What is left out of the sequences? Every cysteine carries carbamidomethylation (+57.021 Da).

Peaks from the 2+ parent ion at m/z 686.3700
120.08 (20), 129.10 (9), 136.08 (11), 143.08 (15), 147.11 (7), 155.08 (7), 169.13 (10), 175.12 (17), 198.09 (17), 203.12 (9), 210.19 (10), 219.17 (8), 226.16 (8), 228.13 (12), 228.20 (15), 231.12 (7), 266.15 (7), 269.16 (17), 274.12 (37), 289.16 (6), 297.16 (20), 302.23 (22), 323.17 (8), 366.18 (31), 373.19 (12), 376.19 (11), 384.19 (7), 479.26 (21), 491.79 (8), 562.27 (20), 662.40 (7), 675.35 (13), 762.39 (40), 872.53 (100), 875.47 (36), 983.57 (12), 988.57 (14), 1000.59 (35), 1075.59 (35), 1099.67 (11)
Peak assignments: y1 +R 175.12; y2 +N 289.16; y3 +S 376.19; y4 +W 562.27; y5 +L 675.35; y6 +S 762.39; y7 +L 875.47; y9 +SL 1075.59; b2 +[+43.0058]-GP 198.09; b3 +V 297.16; b4 +S 384.19; b4-H2O 366.18; b5-H2O 479.26; a3 269.16
Best match: [+43.0058]-GPVSLLSLWSNR (prob. 99%)
PTMs: carbamylation on the N-terminus
Formula: C61H98N18O18
Calculated mass: 1370.7306 Da
Explained intensity: 41%
From protein: Integrator complex subunit 13 (INTS13, Q9NVM9)
Protein's organism: Homo sapiens

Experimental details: In terms of species, the sample is from Homo sapiens. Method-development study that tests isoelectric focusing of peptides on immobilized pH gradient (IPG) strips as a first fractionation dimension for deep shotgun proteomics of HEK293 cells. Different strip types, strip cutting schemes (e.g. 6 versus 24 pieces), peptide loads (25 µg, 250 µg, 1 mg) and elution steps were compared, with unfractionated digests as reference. Conditions of this sample: run type: fraction series; strain: HEK293; material: cells; dose: 250 µg peptide; fraction: 06. Digest: trypsin. The peptide ions were fragmented by HCD.